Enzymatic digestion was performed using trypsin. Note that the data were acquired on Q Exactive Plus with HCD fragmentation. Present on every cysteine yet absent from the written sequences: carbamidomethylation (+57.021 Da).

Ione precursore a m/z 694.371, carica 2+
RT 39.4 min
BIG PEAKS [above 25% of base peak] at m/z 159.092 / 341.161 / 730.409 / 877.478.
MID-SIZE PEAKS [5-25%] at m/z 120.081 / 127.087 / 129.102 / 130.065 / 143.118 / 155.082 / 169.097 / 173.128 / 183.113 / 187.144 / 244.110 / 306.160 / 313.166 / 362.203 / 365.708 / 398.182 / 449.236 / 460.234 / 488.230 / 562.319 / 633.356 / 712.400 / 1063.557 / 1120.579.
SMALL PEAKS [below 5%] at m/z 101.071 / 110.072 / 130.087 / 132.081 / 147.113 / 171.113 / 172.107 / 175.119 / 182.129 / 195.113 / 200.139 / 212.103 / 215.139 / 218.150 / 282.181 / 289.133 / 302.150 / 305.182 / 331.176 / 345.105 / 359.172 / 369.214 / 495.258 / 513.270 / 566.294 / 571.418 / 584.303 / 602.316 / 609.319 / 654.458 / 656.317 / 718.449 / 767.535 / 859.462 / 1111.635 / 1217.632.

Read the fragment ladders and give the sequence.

Neutral mass 1386.727 Da (precursor m/z 694.371, 2+).

y ladder, starting at 19.018 for water plus a proton, read from the C-terminus:
y1 147.113: +128.095 = K
y2 218.150: +71.037 = A
y3 305.182: +87.032 = S
y4 362.203: +57.021 = G
y5 449.236: +87.033 = S
y6 562.319: +113.083 = L/I
y7 633.356: +71.037 = A
y8 730.409: +97.053 = P
y9 877.478: +147.069 = F
y10 1063.557: +186.079 = W
y11 1120.579: +57.022 = G
y12 1217.632: +97.053 = P
Interval from the last y ion to the full peptide (MH+): 170.10 = a gap consistent with A + V, or G + L/I

Reading, N- to C-terminus: <170.10>PGWFPALSGSAK (unresolved stretches are given as masses). Each L may be isoleucine.

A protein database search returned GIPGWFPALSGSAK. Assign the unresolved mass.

The gap of 170.10 is GI, calculated 170.106.
The whole peptide comes to 1386.730 Da, against 1386.727 measured.

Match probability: 0.99
Assignments: 120.081 immonium F | 127.087 int(PG-CO) | 129.102 y1-H2O | 130.087 y1-NH3 | 143.118 a2 | 147.113 y1 | 155.082 int(PG) | 159.092 immonium W | 169.097 int(PA) | 171.113 b2 | 200.139 y2-H2O | 218.150 y2 | 244.110 int(GW) | 282.181 int(PAL) | 305.182 y3 | 341.161 int(PGW) | 362.203 y4 | 365.708 y8++ | 369.214 int(PALS) | 449.236 y5 | 488.230 int(PGWF) | 513.270 int(PALSGS) | 562.319 y6 | 609.319 y12++ | 633.356 y7 | 656.317 int(PGWFPA) | 712.400 y8-H2O | 730.409 y8 | 859.462 y9-H2O | 877.478 y9 | 1063.557 y10 | 1120.579 y11 | 1217.632 y12